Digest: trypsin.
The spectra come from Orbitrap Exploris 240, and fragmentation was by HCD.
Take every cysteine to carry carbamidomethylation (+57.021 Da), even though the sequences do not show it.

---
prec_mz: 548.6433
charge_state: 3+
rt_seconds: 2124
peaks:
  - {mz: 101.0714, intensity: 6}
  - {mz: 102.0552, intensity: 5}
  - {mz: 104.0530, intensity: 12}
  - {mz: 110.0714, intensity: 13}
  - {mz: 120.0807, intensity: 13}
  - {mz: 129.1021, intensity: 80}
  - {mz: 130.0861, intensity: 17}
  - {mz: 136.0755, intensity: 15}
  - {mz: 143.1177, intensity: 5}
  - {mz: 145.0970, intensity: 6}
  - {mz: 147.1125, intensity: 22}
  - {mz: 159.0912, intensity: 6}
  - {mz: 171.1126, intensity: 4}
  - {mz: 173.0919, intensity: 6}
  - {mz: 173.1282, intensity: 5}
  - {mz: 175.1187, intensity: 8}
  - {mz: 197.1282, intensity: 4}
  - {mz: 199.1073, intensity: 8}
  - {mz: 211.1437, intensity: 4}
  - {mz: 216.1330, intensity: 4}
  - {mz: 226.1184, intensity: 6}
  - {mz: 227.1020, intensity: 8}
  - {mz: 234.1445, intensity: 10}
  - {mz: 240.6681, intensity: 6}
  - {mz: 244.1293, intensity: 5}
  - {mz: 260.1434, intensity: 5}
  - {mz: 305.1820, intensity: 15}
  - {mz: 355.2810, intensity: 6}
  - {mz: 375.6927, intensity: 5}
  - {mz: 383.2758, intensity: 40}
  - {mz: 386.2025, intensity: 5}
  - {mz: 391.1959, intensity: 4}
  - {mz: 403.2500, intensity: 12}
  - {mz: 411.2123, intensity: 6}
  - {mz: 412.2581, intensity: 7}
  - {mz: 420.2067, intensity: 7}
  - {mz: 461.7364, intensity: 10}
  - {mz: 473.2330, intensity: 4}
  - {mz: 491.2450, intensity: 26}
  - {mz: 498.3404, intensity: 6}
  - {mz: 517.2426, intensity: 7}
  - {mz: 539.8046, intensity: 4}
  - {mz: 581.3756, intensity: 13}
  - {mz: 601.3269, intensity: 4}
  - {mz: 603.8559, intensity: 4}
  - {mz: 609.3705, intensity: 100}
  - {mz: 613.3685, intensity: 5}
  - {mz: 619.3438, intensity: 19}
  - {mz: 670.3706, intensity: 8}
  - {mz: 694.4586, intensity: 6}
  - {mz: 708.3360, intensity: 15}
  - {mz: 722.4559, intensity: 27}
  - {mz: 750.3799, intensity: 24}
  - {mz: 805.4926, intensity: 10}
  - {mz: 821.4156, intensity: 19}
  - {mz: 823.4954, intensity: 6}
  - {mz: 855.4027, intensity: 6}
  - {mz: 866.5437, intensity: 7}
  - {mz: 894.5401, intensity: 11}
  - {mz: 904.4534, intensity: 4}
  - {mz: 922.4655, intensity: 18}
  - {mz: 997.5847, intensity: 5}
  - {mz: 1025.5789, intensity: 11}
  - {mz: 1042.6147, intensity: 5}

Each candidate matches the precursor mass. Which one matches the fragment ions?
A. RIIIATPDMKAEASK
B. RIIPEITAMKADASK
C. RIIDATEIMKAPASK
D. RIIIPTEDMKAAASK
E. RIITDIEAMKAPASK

Answer: B
Matched b and y ions stand at 5 for A, 21 for B, 5 for C, 10 for D and 5 for E.

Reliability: confident
Peak annotations: 102.0552 is immonium E, 104.0530 is immonium M, 129.1021 is y1-H2O, 130.0861 is y1-NH3, 145.0970 is int. TA-CO, 147.1125 is y1, 173.0919 is int. TA, 199.1073 is int. PE-CO, 211.1437 is int. IP, 216.1330 is y2-H2O, 227.1020 is int. PE, 234.1445 is y2, 240.6681 is b4^2+, 260.1434 is int. MK, 305.1820 is y3, 355.2810 is a3, 375.6927 is y7^2+, 383.2758 is b3, 386.2025 is int. KADA, 403.2500 is b7-H2O^2+, 411.2123 is y8^2+, 412.2581 is b7^2+, 420.2067 is y4, 461.7364 is y9^2+, 473.2330 is y5-H2O, 491.2450 is y5, 581.3756 is a5, 601.3269 is y6-H2O, 603.8559 is b11-H2O^2+, 609.3705 is b5, 619.3438 is y6, 670.3706 is b12^2+, 694.4586 is a6, 722.4559 is b6, 750.3799 is y7, 805.4926 is b7-H2O, 821.4156 is y8, 823.4954 is b7, 866.5437 is a8, 894.5401 is b8, 904.4534 is y9-H2O, 922.4655 is y9, 997.5847 is a9, 1025.5789 is b9